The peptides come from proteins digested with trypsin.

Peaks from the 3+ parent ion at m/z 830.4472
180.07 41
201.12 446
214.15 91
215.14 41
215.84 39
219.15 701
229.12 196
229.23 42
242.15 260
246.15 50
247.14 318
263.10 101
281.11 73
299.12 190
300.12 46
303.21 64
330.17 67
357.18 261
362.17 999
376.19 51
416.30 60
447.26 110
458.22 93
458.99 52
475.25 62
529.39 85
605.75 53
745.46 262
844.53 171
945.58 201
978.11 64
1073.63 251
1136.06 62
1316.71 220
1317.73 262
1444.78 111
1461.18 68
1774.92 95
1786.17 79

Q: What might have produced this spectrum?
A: VFDIQITDLQNEQTVSEILRK [near certain, 99%]

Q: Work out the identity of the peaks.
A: internal TV (201.12), internal IQ-CO (214.15), internal IT (215.14), a2 (219.15), internal DI (229.12), internal IQ (242.15), b2 (247.14), internal FD (263.10), y2 (303.21), internal ITD (330.17), internal DIQ (357.18), b3 (362.17), internal FDI (376.19), y3 (416.30), a4 (447.26), internal QITD (458.22), b4 (475.25), y4 (529.39), y6 (745.46), y7 (844.53), y8 (945.58), y9 (1073.63), y11 (1316.71), y12 (1444.78)

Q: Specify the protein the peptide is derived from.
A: Cag pathogenicity island protein (AM496_07585, A0ABD4B454, Helicobacter pylori), residues 219 to 239; it is shared, with other genes numbering 13.

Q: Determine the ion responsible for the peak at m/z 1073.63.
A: The peak at m/z 1073.63 comes from y9, that is, the last 9 residues (QTVSEILRK), charge 1+.